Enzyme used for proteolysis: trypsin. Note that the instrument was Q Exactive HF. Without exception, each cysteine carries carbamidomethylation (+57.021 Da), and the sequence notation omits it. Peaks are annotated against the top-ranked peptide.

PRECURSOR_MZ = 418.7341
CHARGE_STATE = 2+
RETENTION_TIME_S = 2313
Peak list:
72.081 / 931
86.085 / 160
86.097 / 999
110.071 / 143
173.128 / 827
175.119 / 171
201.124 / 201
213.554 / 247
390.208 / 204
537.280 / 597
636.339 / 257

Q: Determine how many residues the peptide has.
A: It contains 8 residues.

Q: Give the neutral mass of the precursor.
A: It comes to 835.454 Da, via (m/z − 1.00728) × 2.

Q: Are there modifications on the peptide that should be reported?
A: None.

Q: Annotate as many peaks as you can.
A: 175.119: y1 +R; 390.208: y4 +GSA; 537.280: y5 +F; 201.124: b2 +VT; 173.128: a2; 72.081: imm V

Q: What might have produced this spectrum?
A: VTVFGSAR - 99%